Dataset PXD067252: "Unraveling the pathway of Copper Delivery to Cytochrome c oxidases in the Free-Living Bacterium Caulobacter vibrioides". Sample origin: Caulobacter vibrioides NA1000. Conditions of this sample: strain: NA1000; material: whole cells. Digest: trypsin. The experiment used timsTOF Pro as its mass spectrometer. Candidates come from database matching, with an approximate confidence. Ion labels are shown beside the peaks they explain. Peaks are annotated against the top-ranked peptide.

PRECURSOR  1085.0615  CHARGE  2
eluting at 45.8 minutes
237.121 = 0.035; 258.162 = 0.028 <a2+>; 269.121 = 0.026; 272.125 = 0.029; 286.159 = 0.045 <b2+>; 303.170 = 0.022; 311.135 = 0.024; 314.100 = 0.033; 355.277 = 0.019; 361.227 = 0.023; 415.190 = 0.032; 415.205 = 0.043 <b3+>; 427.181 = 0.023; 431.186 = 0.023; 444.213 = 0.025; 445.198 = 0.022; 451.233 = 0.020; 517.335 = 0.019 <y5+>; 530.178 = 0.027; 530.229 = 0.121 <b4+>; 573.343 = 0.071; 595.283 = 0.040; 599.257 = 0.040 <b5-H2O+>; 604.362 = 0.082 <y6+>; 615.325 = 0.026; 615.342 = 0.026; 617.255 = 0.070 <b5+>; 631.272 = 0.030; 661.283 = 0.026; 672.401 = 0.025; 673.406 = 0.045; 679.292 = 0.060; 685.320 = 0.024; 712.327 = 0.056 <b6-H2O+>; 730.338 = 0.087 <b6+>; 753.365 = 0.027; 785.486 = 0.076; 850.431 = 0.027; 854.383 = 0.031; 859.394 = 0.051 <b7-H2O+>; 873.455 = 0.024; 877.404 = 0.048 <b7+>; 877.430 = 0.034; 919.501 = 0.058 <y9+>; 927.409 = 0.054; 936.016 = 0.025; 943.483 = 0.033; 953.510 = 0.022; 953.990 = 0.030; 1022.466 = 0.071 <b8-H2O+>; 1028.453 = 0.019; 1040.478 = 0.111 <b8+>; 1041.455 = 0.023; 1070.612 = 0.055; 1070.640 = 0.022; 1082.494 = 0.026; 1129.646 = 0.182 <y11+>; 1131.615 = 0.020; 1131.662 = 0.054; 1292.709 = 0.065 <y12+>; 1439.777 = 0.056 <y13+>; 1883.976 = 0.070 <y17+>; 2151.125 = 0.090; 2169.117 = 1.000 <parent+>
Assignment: WVEDSIFYPLSEVSGTVLK (very strong, 98%)
PTMs: none
Elemental formula: C102H153N21O31
Calculated mass: 2168.1041 Da
Mass error: +2.0 ppm
Share of listed intensity explained: 61%
Backbone bonds with an ion: 10 of 18
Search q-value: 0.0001
Taxon: Caulobacter vibrioides
Precursor neutral mass: 2168.108 Da